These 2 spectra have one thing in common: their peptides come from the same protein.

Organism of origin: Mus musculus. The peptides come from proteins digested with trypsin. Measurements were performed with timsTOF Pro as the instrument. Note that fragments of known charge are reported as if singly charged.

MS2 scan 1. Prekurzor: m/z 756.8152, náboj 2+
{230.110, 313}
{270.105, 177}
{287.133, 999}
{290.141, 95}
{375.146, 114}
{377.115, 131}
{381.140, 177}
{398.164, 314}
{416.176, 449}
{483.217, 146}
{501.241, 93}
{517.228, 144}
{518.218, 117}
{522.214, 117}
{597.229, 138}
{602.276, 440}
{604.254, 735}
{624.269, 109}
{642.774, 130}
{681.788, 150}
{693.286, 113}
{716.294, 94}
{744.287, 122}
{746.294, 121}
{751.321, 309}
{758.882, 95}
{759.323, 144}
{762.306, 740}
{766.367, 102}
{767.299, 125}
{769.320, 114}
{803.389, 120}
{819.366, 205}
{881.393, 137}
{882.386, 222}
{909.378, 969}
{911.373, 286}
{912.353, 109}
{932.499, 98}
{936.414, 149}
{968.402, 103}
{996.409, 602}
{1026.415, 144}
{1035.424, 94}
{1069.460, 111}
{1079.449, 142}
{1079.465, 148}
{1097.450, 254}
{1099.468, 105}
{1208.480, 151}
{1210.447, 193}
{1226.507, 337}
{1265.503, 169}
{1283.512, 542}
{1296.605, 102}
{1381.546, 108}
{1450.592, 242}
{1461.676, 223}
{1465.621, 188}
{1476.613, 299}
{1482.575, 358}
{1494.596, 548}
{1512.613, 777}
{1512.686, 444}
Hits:
- AADKDTC[Carbamidomethyl]FSTEGPN 99%
Peak annotations: 230.110 is y2, 270.105 is y3-NH3, 287.133 is y3, 398.164 is y4-H2O, 416.176 is y4, 483.217 is b5-H2O, 517.228 is y5, 602.276 is b6, 604.254 is y6, 681.788 is b13-H2O 2+, 744.287 is b7-H2O, 751.321 is y7, 762.306 is b7, 909.378 is b8, 996.409 is b9, 1069.460 is a10, 1079.449 is b10-H2O, 1097.450 is b10, 1208.480 is b11-H2O, 1226.507 is b11, 1265.503 is b12-H2O, 1283.512 is b12, 1512.613 is precursor

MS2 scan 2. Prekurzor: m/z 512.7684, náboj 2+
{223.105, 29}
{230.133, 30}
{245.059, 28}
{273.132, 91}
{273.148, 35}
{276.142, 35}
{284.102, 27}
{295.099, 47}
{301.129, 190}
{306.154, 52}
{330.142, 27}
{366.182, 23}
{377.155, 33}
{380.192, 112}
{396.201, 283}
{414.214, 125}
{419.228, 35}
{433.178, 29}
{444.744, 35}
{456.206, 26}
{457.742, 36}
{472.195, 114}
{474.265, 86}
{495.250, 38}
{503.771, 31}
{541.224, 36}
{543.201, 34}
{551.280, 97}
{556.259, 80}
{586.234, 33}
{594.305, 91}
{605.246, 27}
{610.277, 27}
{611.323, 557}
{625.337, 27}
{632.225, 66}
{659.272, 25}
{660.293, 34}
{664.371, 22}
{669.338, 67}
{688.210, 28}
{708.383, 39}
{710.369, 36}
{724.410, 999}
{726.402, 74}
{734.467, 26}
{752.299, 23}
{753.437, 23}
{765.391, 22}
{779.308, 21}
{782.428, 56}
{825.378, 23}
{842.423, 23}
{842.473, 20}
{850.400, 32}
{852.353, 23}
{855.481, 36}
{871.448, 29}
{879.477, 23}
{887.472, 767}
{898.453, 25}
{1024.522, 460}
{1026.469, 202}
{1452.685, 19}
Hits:
- HYLHEVAR 95%
Peak annotations: 273.132 is a2, 276.142 is b4 2+, 301.129 is b2, 380.192 is int LHE, 396.201 is b3-H2O, 414.214 is b3, 474.265 is y4, 503.771 is precursor-H2O 2+, 551.280 is b4, 594.305 is y5-NH3, 611.323 is y5, 724.410 is y6, 887.472 is y7

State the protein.
Albumin (Alb, P07724).

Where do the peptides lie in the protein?
HYLHEVAR (161-168), AADKDTCFSTEGPN (585-598).

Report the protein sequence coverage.
Coverage: 22 of 608 residues, 4%.